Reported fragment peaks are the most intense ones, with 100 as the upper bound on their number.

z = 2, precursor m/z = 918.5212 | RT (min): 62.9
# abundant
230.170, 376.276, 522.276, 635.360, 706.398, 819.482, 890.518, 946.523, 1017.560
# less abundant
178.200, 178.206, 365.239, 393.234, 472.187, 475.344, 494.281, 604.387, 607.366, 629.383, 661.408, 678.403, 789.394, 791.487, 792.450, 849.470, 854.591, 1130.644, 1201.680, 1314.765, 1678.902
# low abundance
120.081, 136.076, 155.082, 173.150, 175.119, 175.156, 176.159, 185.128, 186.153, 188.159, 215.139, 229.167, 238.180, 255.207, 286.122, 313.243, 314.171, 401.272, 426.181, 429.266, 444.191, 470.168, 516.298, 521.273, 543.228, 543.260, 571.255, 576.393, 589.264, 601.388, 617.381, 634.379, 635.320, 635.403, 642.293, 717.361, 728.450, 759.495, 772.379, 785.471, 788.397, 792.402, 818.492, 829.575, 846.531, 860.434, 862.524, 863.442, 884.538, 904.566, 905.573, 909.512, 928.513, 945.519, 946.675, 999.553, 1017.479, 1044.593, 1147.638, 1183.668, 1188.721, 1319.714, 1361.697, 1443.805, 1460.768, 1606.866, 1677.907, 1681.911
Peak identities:
376.276,y1+ +K[TMT6plex]
475.344,y2+ +V
604.387,y3+ +E
661.408,y4+ +G
792.450,y5+ +M
849.470,y6+ +G
946.523,y7+ +P
1017.560,y8+ +A
1130.644,y9+ +L
1201.680,y10+ +A
1314.765,y11+ +I
1443.805,y12+ +E
393.234,b1+ +[TMT6plex]-Y
522.276,b2+ +E
635.360,b3+ +I
706.398,b4+ +A
819.482,b5+ +L
890.518,b6+ +A
1044.593,b8+ +PG
1361.697,b11+ +MGE
1460.768,b12+ +V
928.513,y7-H2O+
999.553,y8-H2O+
1183.668,y10-H2O+
365.239,a1+
494.281,a2+
607.366,a3+
678.403,a4+
791.487,a5+
862.524,a6+
909.512,precursor-H2O++
155.082,internal PG
185.128,internal IA
286.122,internal PGM
314.171,internal EIA
472.187,internal PGMGE
571.255,internal PGMGEV
136.076,imm. Y
230.170,intact tag
Top hit: [TMT6plex]-YEIALAPGMGEVK[TMT6plex] (confidence 99%)
Mods: a TMT 6/10/11-plex tag on the N-terminus and a TMT 6/10/11-plex tag on K13
Molecular formula: C78[13C]8H140N16[15N]2O23S
Calculated monoisotopic mass: 1835.0269 Da
Error: +0.5 ppm
Bonds covered: 12 of 12
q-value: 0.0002
Taxon: Mus musculus

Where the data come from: The sample comes from Mus musculus. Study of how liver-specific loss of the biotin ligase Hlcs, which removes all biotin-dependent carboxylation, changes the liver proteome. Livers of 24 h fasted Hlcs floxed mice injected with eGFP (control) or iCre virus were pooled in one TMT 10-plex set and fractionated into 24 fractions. The sample: run type: fraction series; material: liver; genotype: Hlcs floxed; time: 24 h fasted; tmt mix: eGFP-injected control and iCre-injected Hlcs liver knockout; fraction: 6. The proteins had been digested by trypsin. Acquisition: HCD on Orbitrap Fusion Lumos.